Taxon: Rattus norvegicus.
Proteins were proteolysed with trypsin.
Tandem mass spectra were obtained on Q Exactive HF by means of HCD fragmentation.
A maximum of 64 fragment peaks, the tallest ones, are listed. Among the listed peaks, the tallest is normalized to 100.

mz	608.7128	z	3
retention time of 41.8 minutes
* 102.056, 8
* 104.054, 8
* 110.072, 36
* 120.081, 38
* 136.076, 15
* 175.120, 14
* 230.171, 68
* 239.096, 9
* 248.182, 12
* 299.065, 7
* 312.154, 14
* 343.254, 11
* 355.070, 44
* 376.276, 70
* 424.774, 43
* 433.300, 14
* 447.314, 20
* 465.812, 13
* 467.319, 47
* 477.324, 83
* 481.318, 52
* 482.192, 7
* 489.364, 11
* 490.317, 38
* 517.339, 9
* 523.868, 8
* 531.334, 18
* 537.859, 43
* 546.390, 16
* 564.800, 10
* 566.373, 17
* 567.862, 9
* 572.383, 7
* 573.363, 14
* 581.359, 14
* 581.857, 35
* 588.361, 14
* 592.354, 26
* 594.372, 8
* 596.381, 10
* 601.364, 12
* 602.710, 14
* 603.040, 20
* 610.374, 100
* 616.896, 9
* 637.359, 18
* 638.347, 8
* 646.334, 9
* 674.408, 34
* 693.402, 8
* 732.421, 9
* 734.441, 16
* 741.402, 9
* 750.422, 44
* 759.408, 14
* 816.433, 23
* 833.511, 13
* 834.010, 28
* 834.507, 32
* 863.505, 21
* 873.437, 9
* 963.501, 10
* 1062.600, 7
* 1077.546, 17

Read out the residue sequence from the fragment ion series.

With m/z 608.7128 and charge 3+, the precursor has a neutral mass of 1823.117 Da.

Beginning at water plus a proton (19.018), read the y ions from the C-terminus:
y1 376.276: +357.258 = K(+229.16)
y2 477.324: +101.048 = T
y3 592.354: +115.030 = a mass that would fit D
y4 693.402: +101.048 = T
y5 750.422: +57.020 = G
y6 863.505: +113.083 = L/I
The last y ion falls 960.62 short of MH+, which corresponds to a gap, not read here

That gives [960.62 Da]LGT[115.030 Da]TK(tmt); these steps do not settle the rest. I and L are not distinguished.

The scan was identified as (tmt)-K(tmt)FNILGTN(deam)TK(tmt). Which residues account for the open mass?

960.62 = (tmt)-K(tmt)FNI (calculated 960.616)
115.030 = N(deam) (calculated 115.027)
Its calculated mass is 1823.113 Da, and the precursor gives 1823.117.

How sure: confident
Peaks accounted for: 376.276: y1 +K(tmt), 477.324: y2 +T, 592.354: y3 +N(deam), 693.402: y4 +T, 750.422: y5 +G, 863.505: y6 +L, 424.774: b3^2 +(tmt)-K(tmt)FN, 481.318: b4^2 +I, 537.859: b5^2 +L, 566.373: b6^2 +G, 616.896: b7^2 +T, 674.408: b8^2 +N(deam), 602.710: parent-H2O^3, 603.040: parent-NH3^3, 120.081: immonium F, 230.171: whole tag